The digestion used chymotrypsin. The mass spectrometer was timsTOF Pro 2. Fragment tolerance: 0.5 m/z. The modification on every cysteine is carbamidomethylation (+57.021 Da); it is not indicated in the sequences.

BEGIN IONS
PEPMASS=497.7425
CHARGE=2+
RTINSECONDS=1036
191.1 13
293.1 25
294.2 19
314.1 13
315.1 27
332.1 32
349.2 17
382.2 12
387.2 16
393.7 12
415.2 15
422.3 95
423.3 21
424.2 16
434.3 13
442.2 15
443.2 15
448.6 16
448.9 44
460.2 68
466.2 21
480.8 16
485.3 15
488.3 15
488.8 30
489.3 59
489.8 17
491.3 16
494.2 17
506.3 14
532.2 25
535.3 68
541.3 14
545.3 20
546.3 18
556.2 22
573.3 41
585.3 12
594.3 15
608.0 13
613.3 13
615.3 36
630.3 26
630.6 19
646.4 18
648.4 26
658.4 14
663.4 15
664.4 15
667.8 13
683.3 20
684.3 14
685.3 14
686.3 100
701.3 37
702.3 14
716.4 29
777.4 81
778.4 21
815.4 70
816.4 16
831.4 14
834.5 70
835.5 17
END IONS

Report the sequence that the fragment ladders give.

Taking the precursor at m/z 497.7425 with its charge of 2+, we get a neutral mass of 993.470 Da.

Beginning at water plus a proton (19.018), read the y ions from the C-terminus:
y2 294.2: +275.2 = a gap, perhaps C(+57.02) + D, or F + K/Q, or K/Q + M(+15.99)
y? 422.3: +128.1 = a gap, perhaps K/Q, or A + G
y? 535.3: +113.0 = L/I
y? 663.4: +128.1 = K/Q
y? 777.4: +114.0 = N
y? 834.5: +57.1 = G
From the final y ion to the full peptide (MH+): 160.0 = C(+57.02)

b ions in order from the N-terminus, measured from a proton (1.007):
b? 332.1: +331.1 = residues not identified by this step
b? 460.2: +128.1 = K/Q
b? 573.3: +113.1 = L/I
b? 630.3: +57.0 = G
b? 701.3: +71.0 = A
From the last b ion up to MH+ less water: 275.2 = a gap, perhaps C(+57.02) + D, or F + K/Q, or K/Q + M(+15.99)

From these steps alone: CGN(K/Q)LGA[gap 275.2]. Read L as L or I.

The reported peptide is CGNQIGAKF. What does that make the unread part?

Gap 275.2 -> KF (275.163)
The peptide's calculated mass is 993.470 Da.

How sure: 0.99
Peak identities: {"y2+": 294.2, "b3-H2O+": 314.1, "b3-NH3+": 315.1, "b3+": 332.1, "y4+": 422.3, "y4+ isotope": 423.3, "b4-H2O+": 442.2, "b4-NH3+": 443.2, "b4+": 460.2, "prec-H2O++": 488.8, "y5+": 535.3, "b5-NH3+": 556.2, "b5+": 573.3, "b6-NH3+": 613.3, "b6+": 630.3, "y6-NH3+": 646.4, "y6+": 663.4, "b7-H2O+": 683.3, "b7+": 701.3, "b7+ isotope": 702.3, "y7+": 777.4, "y7+ isotope": 778.4, "y8+": 834.5, "y8+ isotope": 835.5}